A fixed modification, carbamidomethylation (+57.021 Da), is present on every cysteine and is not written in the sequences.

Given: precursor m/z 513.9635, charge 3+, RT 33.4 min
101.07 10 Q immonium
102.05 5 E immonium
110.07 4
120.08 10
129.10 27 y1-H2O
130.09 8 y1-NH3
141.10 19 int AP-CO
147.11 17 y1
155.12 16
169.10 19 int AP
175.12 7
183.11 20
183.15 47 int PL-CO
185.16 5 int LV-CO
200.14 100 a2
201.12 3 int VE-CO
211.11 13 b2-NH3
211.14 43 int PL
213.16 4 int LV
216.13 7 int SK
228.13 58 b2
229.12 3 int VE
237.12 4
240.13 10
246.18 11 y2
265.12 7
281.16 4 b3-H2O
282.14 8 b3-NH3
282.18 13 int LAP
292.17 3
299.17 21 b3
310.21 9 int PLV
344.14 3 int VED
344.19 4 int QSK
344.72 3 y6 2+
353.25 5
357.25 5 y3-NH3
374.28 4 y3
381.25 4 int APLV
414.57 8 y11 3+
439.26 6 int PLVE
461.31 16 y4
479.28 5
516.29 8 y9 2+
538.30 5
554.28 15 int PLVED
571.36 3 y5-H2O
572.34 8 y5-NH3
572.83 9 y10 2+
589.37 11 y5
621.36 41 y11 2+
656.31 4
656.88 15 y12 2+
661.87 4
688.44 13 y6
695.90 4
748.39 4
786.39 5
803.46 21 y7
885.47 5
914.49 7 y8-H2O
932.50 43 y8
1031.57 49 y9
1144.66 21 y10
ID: NLAPLVEDVQSKVK
Match probability: 99%
Monoisotopic mass: 1538.8668 Da
Backbone bonds with an ion: 12 of 13
Taxon: Mus musculus
Precursor neutral mass: 1538.869 Da
Residues whose order the peaks leave open: N1-L2

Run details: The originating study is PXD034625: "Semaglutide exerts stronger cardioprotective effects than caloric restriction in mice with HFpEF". Sample: Mus musculus. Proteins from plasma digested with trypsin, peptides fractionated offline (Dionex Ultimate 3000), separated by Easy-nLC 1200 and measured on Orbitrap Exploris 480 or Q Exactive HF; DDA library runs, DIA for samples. Recorded for this sample: material: blood plasma. The proteins underwent trypsin digestion. For these spectra the fragmentation method was HCD.